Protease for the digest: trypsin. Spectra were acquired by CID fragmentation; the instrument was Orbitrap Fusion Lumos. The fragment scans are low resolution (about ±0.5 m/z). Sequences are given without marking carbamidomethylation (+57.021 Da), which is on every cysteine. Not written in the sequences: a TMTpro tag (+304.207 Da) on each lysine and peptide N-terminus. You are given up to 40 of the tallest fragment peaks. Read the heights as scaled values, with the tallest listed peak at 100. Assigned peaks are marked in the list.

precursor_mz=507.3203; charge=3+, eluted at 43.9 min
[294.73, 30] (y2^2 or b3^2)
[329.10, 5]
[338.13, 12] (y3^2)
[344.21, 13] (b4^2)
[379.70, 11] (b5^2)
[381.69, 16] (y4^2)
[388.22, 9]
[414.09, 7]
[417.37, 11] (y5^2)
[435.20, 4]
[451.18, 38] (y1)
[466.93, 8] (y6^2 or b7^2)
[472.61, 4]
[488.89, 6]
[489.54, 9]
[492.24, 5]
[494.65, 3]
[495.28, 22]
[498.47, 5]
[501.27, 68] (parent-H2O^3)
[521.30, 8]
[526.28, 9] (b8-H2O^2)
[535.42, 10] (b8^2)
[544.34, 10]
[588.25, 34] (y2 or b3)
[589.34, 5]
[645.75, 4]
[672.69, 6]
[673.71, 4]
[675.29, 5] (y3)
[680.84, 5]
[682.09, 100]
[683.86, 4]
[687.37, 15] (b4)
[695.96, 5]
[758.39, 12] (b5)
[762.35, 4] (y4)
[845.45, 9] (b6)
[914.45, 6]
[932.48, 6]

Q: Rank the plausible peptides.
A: LAVVASSHK (prob. 99%)

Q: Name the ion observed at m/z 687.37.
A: That peak, m/z 687.37, is b4: the first 4 residues (LAVV), charge 1+.

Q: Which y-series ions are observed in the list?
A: y1, y3, y4 and y5.

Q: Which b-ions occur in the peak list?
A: b4, b5, b6 and b8.